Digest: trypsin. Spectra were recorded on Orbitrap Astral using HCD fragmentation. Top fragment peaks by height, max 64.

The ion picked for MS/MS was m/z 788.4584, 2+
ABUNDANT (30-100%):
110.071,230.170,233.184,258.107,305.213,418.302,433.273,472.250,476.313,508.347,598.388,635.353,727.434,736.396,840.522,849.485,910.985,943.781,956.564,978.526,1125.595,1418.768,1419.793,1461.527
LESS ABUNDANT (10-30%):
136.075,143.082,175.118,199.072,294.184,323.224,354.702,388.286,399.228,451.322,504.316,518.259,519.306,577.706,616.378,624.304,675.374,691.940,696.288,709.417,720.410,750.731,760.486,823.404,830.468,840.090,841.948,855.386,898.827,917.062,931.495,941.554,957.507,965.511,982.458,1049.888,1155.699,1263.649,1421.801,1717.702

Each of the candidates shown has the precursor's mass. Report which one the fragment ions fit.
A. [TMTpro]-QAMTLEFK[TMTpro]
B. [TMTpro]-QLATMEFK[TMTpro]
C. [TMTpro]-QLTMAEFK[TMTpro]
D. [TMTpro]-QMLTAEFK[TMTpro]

The answer is [TMTpro]-QAMTLEFK[TMTpro], option A. Count of matched b and y ions: 12 for A, 7 for B, 7 for C and 7 for D.

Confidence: 0.99
Interpreted peaks: b1 = 433.273, b4 = 736.396, y3 = 727.434, b7 = 1125.595, b6 = 978.526, intact tag = 305.213, y2 = 598.388, b5 = 849.485, b3 = 635.353, a2 = 476.313, y4 = 840.522, y1 = 451.322, y5 = 941.554, y3-H2O = 709.417, b2 = 504.316